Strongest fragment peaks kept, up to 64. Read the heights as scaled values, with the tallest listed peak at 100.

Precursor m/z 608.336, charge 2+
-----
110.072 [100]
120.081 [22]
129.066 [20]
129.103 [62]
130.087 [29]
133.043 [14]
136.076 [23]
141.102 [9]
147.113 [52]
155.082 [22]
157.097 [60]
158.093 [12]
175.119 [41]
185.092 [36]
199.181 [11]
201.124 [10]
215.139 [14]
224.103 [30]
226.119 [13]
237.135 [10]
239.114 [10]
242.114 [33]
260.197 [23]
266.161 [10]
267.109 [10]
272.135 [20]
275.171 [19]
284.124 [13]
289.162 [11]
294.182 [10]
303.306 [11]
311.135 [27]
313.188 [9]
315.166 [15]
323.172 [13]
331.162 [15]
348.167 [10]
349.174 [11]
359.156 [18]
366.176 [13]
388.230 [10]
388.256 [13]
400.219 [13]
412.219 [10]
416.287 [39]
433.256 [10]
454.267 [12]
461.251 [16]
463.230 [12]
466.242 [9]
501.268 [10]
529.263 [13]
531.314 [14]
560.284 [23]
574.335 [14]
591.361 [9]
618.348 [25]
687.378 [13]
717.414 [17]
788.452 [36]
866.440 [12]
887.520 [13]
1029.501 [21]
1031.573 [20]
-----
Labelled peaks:
y1 +K 147.113
y2 +I 260.197
y4 +GV 416.287
y5 +N(+0.98) 531.314
y6 +S 618.348
y7 +V 717.414
y8 +A 788.452
y9 +V 887.520
y11 +GS 1031.573
b2 +SP 185.092
b3 +G 242.114
y1-H2O 129.103
y1-NH3 130.087
b3-H2O 224.103
b4-H2O 311.135
a2 157.097
GSVA internal 315.166
VSN(+0.98)G internal 359.156
PGSVA internal 412.219
Potential peptides: {"SPGSVAVSN(+0.98)GVIK": 0.99}
Modifications: deamidation on N9
Chemical formula: C52H90N14O19
Monoisotopic mass: 1214.6507 Da
Matched intensity: 44%
Bonds covered: 10 of 12
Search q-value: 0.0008
From protein: SEC23-interacting protein (Sec23ip, Q6NZC7)
Stretches of unproven order: S1-P2, G10-V11

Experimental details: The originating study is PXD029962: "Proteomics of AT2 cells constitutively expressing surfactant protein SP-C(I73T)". The biological material was derived from Mus musculus. Conditions of this sample: strain: C57BL/6J; material: isolated lung alveolar type 2 cells; genotype: Sftpc I73T knock-in (I73T/CreERT). The proteins underwent trypsin digestion. The mass spectrometer used was Q Exactive HF, with HCD as the fragmentation method.